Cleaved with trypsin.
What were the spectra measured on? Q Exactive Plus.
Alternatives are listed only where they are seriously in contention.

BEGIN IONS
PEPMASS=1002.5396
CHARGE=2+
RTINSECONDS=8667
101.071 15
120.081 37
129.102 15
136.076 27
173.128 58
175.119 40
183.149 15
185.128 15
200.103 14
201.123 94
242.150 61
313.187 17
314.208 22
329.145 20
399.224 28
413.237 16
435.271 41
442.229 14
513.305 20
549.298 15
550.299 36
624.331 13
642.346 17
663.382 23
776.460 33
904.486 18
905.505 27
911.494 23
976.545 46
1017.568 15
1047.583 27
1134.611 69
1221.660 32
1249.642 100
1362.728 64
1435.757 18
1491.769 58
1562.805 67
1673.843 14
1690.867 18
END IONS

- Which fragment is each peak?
  * 101.071 = Imm-Q
* 120.081 = Imm-F
* 173.128 = a2
* 175.119 = y1
* 200.103 = internal QA
* 201.123 = b2
* 242.150 = internal IQ
* 313.187 = internal IQA
* 314.208 = b3
* 329.145 = internal QAE
* 435.271 = y3
* 442.229 = internal IQAE
* 513.305 = b5
* 550.299 = y4
* 624.331 = b6-H2O
* 642.346 = b6
* 663.382 = y5
* 776.460 = y6
* 905.505 = y7
* 976.545 = y8
* 1047.583 = y9
* 1134.611 = y10
* 1249.642 = y11
* 1362.728 = y12
* 1491.769 = y13
* 1562.805 = y14
* 1673.843 = y15-NH3
* 1690.867 = y15

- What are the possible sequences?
  - TVIQAEIDSAAELIDFIR (prob. 0.99)

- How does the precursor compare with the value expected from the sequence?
  Error in ppm: +3.6 (calculated m/z 1002.5360).